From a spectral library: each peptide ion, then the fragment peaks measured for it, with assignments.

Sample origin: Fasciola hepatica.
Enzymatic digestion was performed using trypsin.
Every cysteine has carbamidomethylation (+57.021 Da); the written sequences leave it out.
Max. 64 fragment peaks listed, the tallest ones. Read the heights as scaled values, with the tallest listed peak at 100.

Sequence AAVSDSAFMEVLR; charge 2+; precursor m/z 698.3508
(159.091 28); (242.145 25) <b3>; (301.121 25); (387.268 31) <y3>; (456.280 19); (484.233 19); (568.262 23); (611.832 27); (647.346 70) <y5>; (689.362 37);
(701.905 20); (746.393 27); (747.424 25); (778.418 27); (794.420 82) <y6>; (794.464 22); (865.468 70) <y7>; (916.475 33); (942.476 19); (944.524 19);
(944.998 37); (952.471 37) <y8>; (952.526 20); (953.496 38); (996.452 27); (1064.542 20); (1067.534 61) <y9>; (1109.569 25); (1135.620 14); (1153.569 14);
(1154.541 100) <y10>; (1154.586 89); (1253.645 27); (1289.697 33); (1395.662 38); (1395.807 33); (1491.728 12); (1703.838 19); (1807.866 58)
Assignment confidence: 99%

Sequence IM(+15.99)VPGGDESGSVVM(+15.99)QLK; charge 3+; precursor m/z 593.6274
(180.104 13); (260.190 16); (261.129 45) <b2>; (314.117 14); (327.127 43) <int PGGD>; (356.074 19); (360.182 16); (360.200 19) <b3>; (361.203 32); (362.202 9);
(448.218 15); (456.158 13); (457.177 16); (472.294 13); (478.272 14); (514.274 13) <b5>; (515.309 13); (535.289 29) <y4>; (536.292 32); (585.249 19);
(585.786 16); (587.314 16); (618.352 17); (634.358 72) <y5>; (635.362 100); (686.303 19); (687.304 29); (710.323 14); (725.369 26); (733.428 36) <y6>;
(734.408 23); (734.444 9); (751.285 13); (774.441 13); (775.410 17); (813.485 23) <y8-CH4SO>; (815.355 36) <b8>; (815.475 14); (820.463 42) <y7>; (877.478 16) <y8>;
(878.482 26); (984.460 11); (992.976 10); (1028.429 23); (1028.439 14) <b11-H2O>; (1029.418 16); (1075.553 14) <y10-H2O>; (1139.573 6); (1145.509 6) <b12>; (1147.522 6);
(1241.624 7); (1245.588 7); (1277.657 6); (1420.617 19)
Assignment confidence: 99%

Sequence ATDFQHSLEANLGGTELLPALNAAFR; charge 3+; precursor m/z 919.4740
(327.125 2); (440.215 3); (458.233 2); (465.279 1); (554.266 2); (578.301 2) <y5>; (691.375 3) <y6>; (754.354 2); (762.409 3); (763.352 1) <b15-NH3^2+>;
(813.393 2); (813.866 1); (827.860 2) <b16-NH3^2+>; (842.449 2) <y8-NH3>; (859.456 28); (859.485 100) <y8>; (859.487 7); (860.517 4); (874.916 1); (882.412 2) <b8-H2O>;
(884.451 2); (892.932 6) <b17^2+>; (893.421 4); (900.418 3) <b8>; (913.804 3) <precursor-NH3^3+>; (940.947 2) <b18-NH3^2+>; (949.961 3); (972.570 13) <y9>; (973.553 3); (1029.466 7) <b9>;
(1030.443 2); (1082.497 1) <b10-H2O>; (1085.641 9) <y10>; (1085.674 4); (1085.707 2); (1086.623 3); (1100.469 2); (1100.509 3) <b10>; (1214.526 4); (1214.554 2) <b11>;
(1214.588 4); (1214.707 5) <y11>; (1309.621 1) <b12-H2O>; (1327.629 3) <b12>; (1327.650 5); (1328.590 2); (1372.740 4) <y13>; (1384.622 1) <b13>; (1384.681 4); (1385.645 1);
(1429.790 2) <y14>; (1430.815 2); (1441.685 2) <b14>; (1524.696 4) <b15-H2O>; (1542.717 1) <b15>; (1542.739 2); (1653.760 7) <b16-H2O>; (1671.753 7) <b16>; (1671.776 2); (1766.829 6) <b17-H2O>;
(1784.803 3); (1784.902 1); (1879.941 6) <b18-H2O>; (1897.945 7) <b18>
Assignment confidence: 99%

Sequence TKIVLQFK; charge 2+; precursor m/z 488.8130
(129.102 21) <y1-H2O>; (136.075 12); (147.113 6) <y1>; (199.128 6); (207.114 12); (230.148 18) <b2>; (264.080 6); (268.175 6); (270.179 6); (294.179 6) <y2>;
(343.231 15) <b3>; (422.237 9) <y3>; (443.101 15); (536.302 10); (618.362 7); (634.397 18) <y5>; (646.342 7); (647.238 9); (647.293 7); (685.249 13);
(700.292 12); (741.359 19); (742.371 36); (747.444 12); (747.479 58) <y6>; (829.326 6); (875.564 6) <y7>; (905.438 9); (976.601 45); (976.627 100)
Assignment confidence: 99%